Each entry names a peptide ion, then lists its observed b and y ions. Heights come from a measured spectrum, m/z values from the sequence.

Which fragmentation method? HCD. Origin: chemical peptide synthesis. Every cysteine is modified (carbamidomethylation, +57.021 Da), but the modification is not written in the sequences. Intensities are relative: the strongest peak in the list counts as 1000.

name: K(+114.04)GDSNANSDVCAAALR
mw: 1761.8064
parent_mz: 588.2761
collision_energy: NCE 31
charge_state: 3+
mz: [175.119, 288.203, 300.167, 308.638, 331.176, 344.156, 359.240, 380.710, 401.178, 415.194, 430.277, 444.694, 501.314, 502.207, 551.742, 616.269, 661.345, 687.306, 760.413, 801.349, 875.440, 888.381, 962.472, 1003.408, 1102.476]
intensity: [80, 50, 20, 20, 120, 20, 140, 50, 40, 40, 310, 60, 520, 120, 20, 180, 1000, 270, 290, 80, 180, 20, 140, 180, 40]
ann: ["y1", "y2", "b2", "b5(2+)", "y6(2+)", "b6(2+)", "y3", "y7(2+)", "b7(2+)", "b3", "y4", "b8(2+)", "y5", "b9(2+)", "b10(2+)", "b5", "y6", "b6", "y7", "b7", "y8", "b8", "y9", "b9", "b10"]

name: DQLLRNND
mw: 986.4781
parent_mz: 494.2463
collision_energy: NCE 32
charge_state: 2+
mz: [134.045, 244.093, 357.177, 518.232, 631.316, 740.405, 744.400]
intensity: [40, 840, 60, 320, 710, 60, 1000]
ann: ["y1", "b2", "b3", "y4", "y5", "b6", "y6"]

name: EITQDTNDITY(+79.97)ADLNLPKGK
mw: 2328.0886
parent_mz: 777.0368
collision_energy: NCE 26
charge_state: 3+
mz: [147.113, 204.134, 243.134, 344.182, 385.250, 429.282, 442.764, 472.240, 478.282, 542.366, 599.797, 650.321, 656.409, 706.863, 764.376, 769.493, 821.398, 871.922, 884.520, 917.385, 929.435, 955.557, 993.464, 1030.469, 1043.988, 1198.587, 1299.634, 1412.719]
intensity: [30, 70, 250, 60, 50, 530, 40, 30, 40, 130, 60, 250, 180, 90, 90, 130, 200, 370, 180, 40, 1000, 200, 120, 40, 800, 110, 180, 40]
ann: ["y1", "y2", "b2", "b3", "y7(2+)", "y4", "y8(2+)", "b4", "y9(2+)", "y5", "y10(2+)", "y11(2+)", "y6", "y12(2+)", "y13(2+)", "y7", "y14(2+)", "y15(2+)", "y8", "b8", "y16(2+)", "y9", "y17(2+)", "b9", "y18(2+)", "y10", "y11", "y12"]

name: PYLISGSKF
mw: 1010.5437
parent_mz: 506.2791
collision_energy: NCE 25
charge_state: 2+
mz: [166.086, 261.123, 294.181, 374.207, 376.221, 381.213, 423.740, 438.235, 487.292, 525.267, 574.324, 631.345, 638.351, 718.377, 751.435, 846.472, 914.498]
intensity: [170, 720, 70, 510, 30, 30, 40, 120, 140, 500, 60, 20, 540, 90, 1000, 70, 380]
ann: ["y1", "b2", "y2", "b3", "y7(2+)", "y3", "b8(2+)", "y4", "b4", "y5", "b5", "b6", "y6", "b7", "y7", "b8", "y8"]

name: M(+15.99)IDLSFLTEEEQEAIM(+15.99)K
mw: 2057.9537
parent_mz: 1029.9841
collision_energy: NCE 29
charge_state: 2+
mz: [147.113, 261.127, 294.148, 376.154, 407.232, 478.269, 489.238, 576.270, 607.312, 723.338, 735.371, 836.422, 864.413, 937.470, 993.456, 1066.513, 1122.498, 1223.546, 1336.630, 1483.698, 1570.730, 1683.815, 1798.842]
intensity: [40, 430, 350, 1000, 180, 240, 260, 180, 130, 150, 90, 110, 160, 40, 200, 10, 260, 660, 410, 310, 340, 70, 100]
ann: ["y1", "b2", "y2", "b3", "y3", "y4", "b4", "b5", "y5", "b6", "y6", "b7", "y7", "b8", "y8", "b9", "y9", "y10", "y11", "y12", "y13", "y14", "y15"]

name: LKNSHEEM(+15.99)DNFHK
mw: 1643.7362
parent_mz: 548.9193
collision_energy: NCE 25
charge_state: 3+
mz: [147.113, 242.186, 284.172, 290.664, 355.185, 356.229, 404.176, 419.706, 493.224, 533.219, 545.283, 550.737, 580.320, 601.748, 607.759, 645.264, 660.310, 681.293, 702.286, 749.823, 766.333, 807.345, 936.388]
intensity: [70, 150, 10, 20, 60, 20, 10, 60, 40, 50, 60, 70, 50, 80, 20, 100, 40, 40, 1000, 120, 240, 40, 30]
ann: ["y1", "b2", "y2", "b5(2+)", "b6(2+)", "b3", "y6(2+)", "b7(2+)", "b8(2+)", "y8(2+)", "y4", "b9(2+)", "b5", "y9(2+)", "b10(2+)", "y10(2+)", "y5", "b11(2+)", "y11(2+)", "b12(2+)", "y12(2+)", "y6", "y7"]

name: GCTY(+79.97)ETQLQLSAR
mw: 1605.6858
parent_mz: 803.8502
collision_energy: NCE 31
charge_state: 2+
mz: [175.119, 218.059, 246.156, 319.107, 333.188, 446.272, 574.331, 687.415, 695.324, 775.339, 815.473, 916.521, 1045.564, 1161.428, 1274.512, 1288.593, 1389.641]
intensity: [360, 250, 180, 60, 720, 660, 800, 820, 80, 60, 550, 1000, 850, 70, 50, 590, 360]
ann: ["y1", "b2", "y2", "b3", "y3", "y4", "y5", "y6", "y11(2+)", "y12(2+)", "y7", "y8", "y9", "b9", "b10", "y10", "y11"]

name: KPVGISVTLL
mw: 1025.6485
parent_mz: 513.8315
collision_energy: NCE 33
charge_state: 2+
mz: [132.102, 226.155, 245.186, 291.684, 325.223, 346.234, 382.245, 391.742, 448.284, 495.329, 582.361, 681.429, 782.477, 895.561]
intensity: [490, 50, 380, 10, 90, 30, 60, 70, 20, 270, 220, 400, 1000, 330]
ann: ["y1", "b2", "y2", "b6(2+)", "b3", "y3", "b4", "b8(2+)", "b9(2+)", "b5", "b6", "b7", "b8", "b9"]

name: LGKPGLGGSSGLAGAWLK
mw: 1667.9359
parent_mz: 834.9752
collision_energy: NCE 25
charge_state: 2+
mz: [147.113, 260.197, 299.208, 396.261, 446.276, 453.282, 517.313, 566.366, 574.335, 623.388, 645.372, 685.875, 705.380, 749.922, 761.922, 767.441, 778.433, 815.477, 902.509, 989.541, 1024.579, 1046.563, 1095.616, 1103.584, 1216.668, 1223.674, 1273.690, 1370.743, 1409.754, 1522.838]
intensity: [60, 110, 240, 60, 100, 60, 30, 160, 40, 60, 50, 1000, 60, 340, 80, 30, 100, 30, 40, 30, 30, 90, 30, 310, 70, 110, 60, 1000, 90, 40]
ann: ["y1", "y2", "b3", "b4", "y3", "b5", "y4", "b6", "y5", "b7", "y6", "y15(2+)", "b16(2+)", "y16(2+)", "b17(2+)", "b9", "y17(2+)", "y8", "y9", "y10", "b12", "y11", "b13", "y12", "y13", "b15", "y14", "y15", "b16", "b17"]

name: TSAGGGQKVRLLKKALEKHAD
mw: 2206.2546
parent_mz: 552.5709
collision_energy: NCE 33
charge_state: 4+
mz: [134.045, 189.087, 205.082, 260.124, 342.141, 392.203, 456.251, 470.236, 520.298, 528.301, 599.278, 612.039, 622.714, 631.046, 648.891, 650.053, 668.401, 673.732, 702.743, 712.362, 760.967, 783.400, 911.495, 974.576]
intensity: [46, 299, 57, 11, 161, 23, 57, 46, 23, 46, 23, 57, 11, 126, 11, 712, 69, 1000, 310, 46, 11, 69, 23, 23]
ann: ["y1", "b2", "y2", "b3", "y3", "y7(2+)", "y8(2+)", "y4", "y9(2+)", "b11(2+)", "y5", "y16(3+)", "b18(3+)", "y17(3+)", "b13(2+)", "y18(3+)", "b19(3+)", "y19(3+)", "y20(3+)", "y6", "y13(2+)", "y7", "y8", "y18(2+)"]